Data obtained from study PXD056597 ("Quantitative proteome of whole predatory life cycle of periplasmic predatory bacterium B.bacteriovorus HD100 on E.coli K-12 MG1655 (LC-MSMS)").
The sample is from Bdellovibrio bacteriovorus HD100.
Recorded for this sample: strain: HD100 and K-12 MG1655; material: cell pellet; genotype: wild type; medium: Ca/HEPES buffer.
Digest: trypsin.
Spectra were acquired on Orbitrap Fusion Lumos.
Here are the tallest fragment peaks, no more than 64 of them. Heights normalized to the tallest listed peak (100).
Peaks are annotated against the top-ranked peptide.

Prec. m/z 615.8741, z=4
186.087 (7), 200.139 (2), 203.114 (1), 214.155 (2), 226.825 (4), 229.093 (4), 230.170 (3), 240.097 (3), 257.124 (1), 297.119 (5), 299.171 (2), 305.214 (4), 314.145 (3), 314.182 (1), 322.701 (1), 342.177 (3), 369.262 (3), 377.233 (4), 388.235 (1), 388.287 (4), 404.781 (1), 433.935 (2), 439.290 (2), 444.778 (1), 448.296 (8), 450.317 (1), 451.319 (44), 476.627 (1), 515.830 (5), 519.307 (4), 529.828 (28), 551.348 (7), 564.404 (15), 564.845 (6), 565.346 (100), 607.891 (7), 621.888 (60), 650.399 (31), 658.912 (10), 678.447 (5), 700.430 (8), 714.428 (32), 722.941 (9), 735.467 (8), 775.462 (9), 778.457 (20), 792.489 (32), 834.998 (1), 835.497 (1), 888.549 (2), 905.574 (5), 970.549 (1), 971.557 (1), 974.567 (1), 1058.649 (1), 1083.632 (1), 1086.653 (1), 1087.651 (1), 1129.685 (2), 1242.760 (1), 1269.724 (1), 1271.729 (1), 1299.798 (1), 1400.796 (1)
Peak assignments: y1 = 451.319; y2 = 564.404; y3 = 678.447; y4 = 735.467; y5 = 792.489; y6 = 905.574; b1^2 = 369.262; b2^2 = 404.781; b3^2 = 448.296; b4 = 1058.649; b4^2 = 529.828; b5 = 1129.685; b5^2 = 565.346; b6 = 1242.760; b6^2 = 621.888; b7 = 1299.798; b7^2 = 650.399; b8^2 = 714.428; b9^2 = 778.457; b10^2 = 834.998; y5-NH3 = 775.462; y5-NH3^2 = 388.235; y6-NH3 = 888.549; y6-NH3^2 = 444.778; b3-H2O^2 = 439.290; GQ internal = 186.087; GGN internal = 229.093; QQ internal = 257.124; IGQ internal = 299.171; GQQ internal = 314.145; IGGN internal = 342.177; whole tag = 305.214; b10^2 13C = 835.497
Possible identities:
#1 [TMTpro]-K[TMTpro]ASYAIGQQIGGNLK[TMTpro]	99%
Elemental formula: C92[13C]21H189N23[15N]6O30
Error: -0.4 ppm
Intensity explained: 81%
Cleavages seen: 14 of 14
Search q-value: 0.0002
From protein: Peptidyl-prolyl cis-trans isomerase (fkpA, Q6MK44)
Organism: Bdellovibrio bacteriovorus
Measured neutral mass: 2459.467 Da